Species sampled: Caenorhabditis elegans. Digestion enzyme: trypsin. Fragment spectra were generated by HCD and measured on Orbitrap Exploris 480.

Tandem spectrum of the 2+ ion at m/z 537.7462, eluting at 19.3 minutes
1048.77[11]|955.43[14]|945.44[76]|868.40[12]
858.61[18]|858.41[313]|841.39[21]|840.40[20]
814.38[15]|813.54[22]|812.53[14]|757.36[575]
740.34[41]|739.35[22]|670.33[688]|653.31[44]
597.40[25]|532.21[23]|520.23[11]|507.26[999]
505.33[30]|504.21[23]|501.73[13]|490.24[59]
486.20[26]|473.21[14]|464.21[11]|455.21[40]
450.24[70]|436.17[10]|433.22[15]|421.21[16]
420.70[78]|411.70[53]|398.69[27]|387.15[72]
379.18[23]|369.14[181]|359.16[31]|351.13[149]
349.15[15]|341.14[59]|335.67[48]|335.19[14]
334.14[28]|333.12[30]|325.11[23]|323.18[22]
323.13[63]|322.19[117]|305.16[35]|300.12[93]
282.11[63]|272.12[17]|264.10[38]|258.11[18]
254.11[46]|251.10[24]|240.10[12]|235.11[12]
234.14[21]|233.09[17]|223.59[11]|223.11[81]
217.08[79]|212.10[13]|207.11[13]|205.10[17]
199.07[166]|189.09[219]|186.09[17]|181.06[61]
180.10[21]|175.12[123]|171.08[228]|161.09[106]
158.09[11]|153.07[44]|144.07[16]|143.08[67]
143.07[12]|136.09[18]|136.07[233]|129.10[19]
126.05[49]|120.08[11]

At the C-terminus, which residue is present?
Arginine, i.e. R.

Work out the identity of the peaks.
175.12 y1 +R, 322.19 y2 +F, 450.24 y3 +Q, 507.26 y4 +G, 670.33 y5 +Y, 335.67 y5^2+, 757.36 y6 +S, 379.18 y6^2+, 858.41 y7 +T, 945.44 y8 +S, 217.08 b2 +ES, 158.09 y1-17, 305.16 y2-17, 433.22 y3-17, 490.24 y4-17, 653.31 y5-17, 739.35 y6-18, 840.40 y7-18, 841.39 y7-17, 420.70 y7-18^2+, 464.21 y8-18^2+, 199.07 b2-18, 300.12 b3-18, 387.15 b4-18, 189.09 a2, 186.09 internal GQ, 223.11 internal SY-28, 233.09 internal SY-18, 251.10 internal SY, 349.15 internal YGQ, 120.08 imm(F), 136.07 imm(Y)

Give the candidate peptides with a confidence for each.
ESTSYGQFR, confident, 99%

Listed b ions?
b2.

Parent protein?
Protein sepa-1 (sepa-1, G5EC37), residues 152 to 160.

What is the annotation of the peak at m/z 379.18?
The ion at m/z 379.18 is y6^2+, corresponding to the last 6 residues (SYGQFR), charge 2+.